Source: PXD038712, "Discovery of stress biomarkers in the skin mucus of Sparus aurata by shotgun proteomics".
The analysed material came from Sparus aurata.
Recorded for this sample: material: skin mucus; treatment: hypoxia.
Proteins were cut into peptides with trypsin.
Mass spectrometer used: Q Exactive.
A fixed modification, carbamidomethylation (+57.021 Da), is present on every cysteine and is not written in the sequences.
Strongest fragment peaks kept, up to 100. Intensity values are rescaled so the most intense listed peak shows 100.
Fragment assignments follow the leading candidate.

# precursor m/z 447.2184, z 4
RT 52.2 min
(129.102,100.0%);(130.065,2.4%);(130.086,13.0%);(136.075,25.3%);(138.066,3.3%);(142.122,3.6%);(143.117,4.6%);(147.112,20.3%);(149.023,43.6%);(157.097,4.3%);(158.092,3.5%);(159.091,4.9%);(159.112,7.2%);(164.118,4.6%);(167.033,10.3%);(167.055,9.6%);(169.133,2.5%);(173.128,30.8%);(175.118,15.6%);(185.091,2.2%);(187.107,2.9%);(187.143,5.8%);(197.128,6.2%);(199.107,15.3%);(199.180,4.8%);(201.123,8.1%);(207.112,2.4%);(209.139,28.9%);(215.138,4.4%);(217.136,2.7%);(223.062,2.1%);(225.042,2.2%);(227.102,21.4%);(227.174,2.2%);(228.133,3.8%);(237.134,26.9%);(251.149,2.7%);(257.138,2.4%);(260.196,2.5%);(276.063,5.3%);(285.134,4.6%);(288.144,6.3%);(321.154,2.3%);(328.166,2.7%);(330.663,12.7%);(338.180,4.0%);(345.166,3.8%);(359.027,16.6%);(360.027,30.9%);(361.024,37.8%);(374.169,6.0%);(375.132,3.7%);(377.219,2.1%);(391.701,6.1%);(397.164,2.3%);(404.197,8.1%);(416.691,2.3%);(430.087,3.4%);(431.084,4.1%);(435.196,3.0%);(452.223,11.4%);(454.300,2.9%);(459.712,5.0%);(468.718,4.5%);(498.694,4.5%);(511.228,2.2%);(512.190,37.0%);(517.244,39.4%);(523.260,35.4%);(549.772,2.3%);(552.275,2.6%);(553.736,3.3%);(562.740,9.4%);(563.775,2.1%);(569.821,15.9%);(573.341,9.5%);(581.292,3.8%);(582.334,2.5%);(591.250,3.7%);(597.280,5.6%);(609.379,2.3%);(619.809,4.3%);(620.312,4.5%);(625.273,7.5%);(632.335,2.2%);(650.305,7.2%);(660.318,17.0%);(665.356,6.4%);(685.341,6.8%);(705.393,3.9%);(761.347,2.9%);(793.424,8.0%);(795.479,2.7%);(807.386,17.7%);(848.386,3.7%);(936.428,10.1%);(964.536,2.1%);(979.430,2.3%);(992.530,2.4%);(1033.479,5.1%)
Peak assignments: imm. Y at 136.075; y1-NH3 at 158.092; y1 at 175.118; a2 at 209.139; b2 at 237.134; y2-NH3 at 321.154; y5²⁺ at 330.663; y2 at 338.180; y8³⁺ at 345.166; internal-PEF at 374.169; internal-VCD at 375.132; b3 at 397.164; y6²⁺ at 404.197; y3-NH3 at 435.196; y3 at 452.223; y7-H2O²⁺ at 459.712; y7²⁺ at 468.718; internal-PEFH at 511.228; b4 at 512.190; y8²⁺ at 517.244; y4 at 523.260; y9²⁺ at 581.292; a5 at 597.280; b5 at 625.273; y5 at 660.318; y6 at 807.386; y7 at 936.428; y8 at 1033.479
Ranked matches:
- HVCDIKPEFHANYR [0.99]
PTMs: only the fixed ones | Cleavages seen: 12 of 13 | From protein: V-type proton ATPase subunit G (ATP6V1G1, A0A671W205) | Taxon: Sparus aurata | Measured neutral mass: 1784.844 Da | Order not fixed by the main ion series: H1-V2